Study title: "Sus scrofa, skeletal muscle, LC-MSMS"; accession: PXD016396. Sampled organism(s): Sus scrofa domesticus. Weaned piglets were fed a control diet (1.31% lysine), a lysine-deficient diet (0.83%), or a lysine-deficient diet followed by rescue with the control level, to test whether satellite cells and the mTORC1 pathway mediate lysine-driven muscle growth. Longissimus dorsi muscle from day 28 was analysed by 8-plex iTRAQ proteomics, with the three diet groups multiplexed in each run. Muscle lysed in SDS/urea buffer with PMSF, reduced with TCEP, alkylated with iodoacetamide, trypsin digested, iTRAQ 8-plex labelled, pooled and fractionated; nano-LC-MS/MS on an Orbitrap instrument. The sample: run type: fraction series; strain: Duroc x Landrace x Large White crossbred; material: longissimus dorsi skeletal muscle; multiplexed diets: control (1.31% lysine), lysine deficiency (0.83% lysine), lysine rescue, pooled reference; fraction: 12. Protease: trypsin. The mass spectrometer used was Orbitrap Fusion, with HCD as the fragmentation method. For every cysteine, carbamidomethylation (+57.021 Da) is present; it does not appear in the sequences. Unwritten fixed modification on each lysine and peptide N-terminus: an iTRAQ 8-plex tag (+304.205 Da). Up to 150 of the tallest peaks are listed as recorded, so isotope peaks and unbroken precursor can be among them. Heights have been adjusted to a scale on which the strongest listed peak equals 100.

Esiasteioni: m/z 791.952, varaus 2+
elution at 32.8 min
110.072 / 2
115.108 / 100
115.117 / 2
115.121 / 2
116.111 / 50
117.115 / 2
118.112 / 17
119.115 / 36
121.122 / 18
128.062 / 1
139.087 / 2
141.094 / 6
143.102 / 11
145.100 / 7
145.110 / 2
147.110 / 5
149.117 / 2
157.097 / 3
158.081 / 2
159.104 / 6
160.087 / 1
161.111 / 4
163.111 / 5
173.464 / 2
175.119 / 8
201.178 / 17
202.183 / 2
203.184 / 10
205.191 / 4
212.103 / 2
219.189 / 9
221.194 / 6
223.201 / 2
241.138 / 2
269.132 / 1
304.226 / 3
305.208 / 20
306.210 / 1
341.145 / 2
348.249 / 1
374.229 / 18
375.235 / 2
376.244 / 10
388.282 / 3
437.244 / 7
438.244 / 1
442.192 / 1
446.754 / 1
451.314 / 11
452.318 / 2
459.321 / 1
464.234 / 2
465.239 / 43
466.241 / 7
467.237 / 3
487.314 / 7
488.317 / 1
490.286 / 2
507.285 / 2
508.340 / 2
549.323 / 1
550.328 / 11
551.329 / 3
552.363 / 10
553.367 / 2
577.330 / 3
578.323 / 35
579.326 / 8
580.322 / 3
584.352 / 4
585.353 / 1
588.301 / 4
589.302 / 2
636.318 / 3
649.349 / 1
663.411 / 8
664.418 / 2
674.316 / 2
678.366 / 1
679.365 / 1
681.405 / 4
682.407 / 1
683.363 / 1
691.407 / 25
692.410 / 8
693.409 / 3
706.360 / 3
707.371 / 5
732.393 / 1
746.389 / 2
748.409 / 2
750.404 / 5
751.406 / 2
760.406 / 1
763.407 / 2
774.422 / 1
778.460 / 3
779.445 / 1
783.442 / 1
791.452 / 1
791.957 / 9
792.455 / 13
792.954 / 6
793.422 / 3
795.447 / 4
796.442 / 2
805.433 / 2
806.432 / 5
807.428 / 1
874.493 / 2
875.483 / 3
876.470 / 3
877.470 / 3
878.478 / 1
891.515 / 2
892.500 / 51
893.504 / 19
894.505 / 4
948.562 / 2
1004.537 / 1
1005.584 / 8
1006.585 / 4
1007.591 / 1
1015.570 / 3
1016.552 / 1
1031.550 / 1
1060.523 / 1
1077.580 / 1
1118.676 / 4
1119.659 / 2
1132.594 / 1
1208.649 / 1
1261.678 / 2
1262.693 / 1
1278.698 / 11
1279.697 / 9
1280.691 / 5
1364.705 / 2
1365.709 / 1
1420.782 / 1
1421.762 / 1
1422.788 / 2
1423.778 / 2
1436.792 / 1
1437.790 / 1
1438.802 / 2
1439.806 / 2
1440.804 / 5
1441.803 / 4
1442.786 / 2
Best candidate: CIIPNETK (0.50); alternatively CLIPNETK (0.50)
The I/L forms fit the peaks equally well.
Precursor neutral mass: 1581.889 Da
What each peak is under the best match: reporter ion = 115.108; reporter ion = 115.117; reporter ion = 115.121; reporter ion = 116.111; reporter ion = 117.115; reporter ion = 118.112; reporter ion = 119.115; reporter ion = 121.122; int. PN = 212.103; int. PNE = 341.145; a1 = 437.244; a1+i = 438.244; int. PNET = 442.192; y5^2 = 446.754; y1 = 451.314; y1+i = 452.318; b1 = 465.239; b1+i = 466.241; a2 = 550.328; a2+i = 551.329; y2 = 552.363; y2+i = 553.367; b2 = 578.323; b2+i = 579.326; a3 = 663.411; a3+i = 664.418; y3 = 681.405; y3+i = 682.407; b3 = 691.407; b3+i = 692.410; b3+2i = 693.409; precursor-NH3^2 = 783.442; precursor^2 = 791.957; precursor^2+i = 792.455; precursor^2+2i = 792.954; y4 = 795.447; y5-H2O = 874.493; y5-NH3 = 875.483; y5 = 892.500; y5+i = 893.504; y5+2i = 894.505; y6 = 1005.584; y6+i = 1006.585; y6+2i = 1007.591; b6 = 1031.550; y7 = 1118.676; b7 = 1132.594